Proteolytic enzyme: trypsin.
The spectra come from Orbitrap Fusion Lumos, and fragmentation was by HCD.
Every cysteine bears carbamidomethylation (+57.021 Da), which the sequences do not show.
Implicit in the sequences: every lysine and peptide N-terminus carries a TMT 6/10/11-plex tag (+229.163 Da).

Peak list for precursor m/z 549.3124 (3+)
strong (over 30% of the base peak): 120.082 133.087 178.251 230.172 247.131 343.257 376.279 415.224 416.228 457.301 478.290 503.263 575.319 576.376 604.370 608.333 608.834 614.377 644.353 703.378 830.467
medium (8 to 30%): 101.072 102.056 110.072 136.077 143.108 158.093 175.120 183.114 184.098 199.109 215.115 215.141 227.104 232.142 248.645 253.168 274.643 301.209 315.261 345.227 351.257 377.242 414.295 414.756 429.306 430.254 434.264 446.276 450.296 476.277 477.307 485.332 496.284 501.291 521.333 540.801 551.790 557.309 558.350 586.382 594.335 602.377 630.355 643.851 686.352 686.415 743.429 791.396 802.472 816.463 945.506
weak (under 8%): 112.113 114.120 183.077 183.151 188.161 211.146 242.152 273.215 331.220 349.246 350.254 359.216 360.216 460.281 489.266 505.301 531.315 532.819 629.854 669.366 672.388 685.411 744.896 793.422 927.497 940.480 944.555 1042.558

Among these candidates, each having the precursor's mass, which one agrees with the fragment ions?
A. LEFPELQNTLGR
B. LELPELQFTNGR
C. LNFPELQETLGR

The answer is C. b and y ions matched: 5 for A, 3 for B and 13 for C.

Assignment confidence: 0.99
Peaks accounted for:
230.172,tag ion
604.370,b3
457.301,b2
830.467,b5
576.376,a3
575.319,y5
120.082,imm(F)
343.257,b1
703.378,y6
446.276,y4
175.120,y1
816.463,y7
686.352,y6-NH3
802.472,a5
232.142,y2
102.056,imm(E)
101.072,imm(Q)
315.261,a1
345.227,y3
945.506,y8
158.093,y1-NH3
557.309,y5-H2O
429.306,a2
215.115,y2-NH3
927.497,y8-H2O
1042.558,y9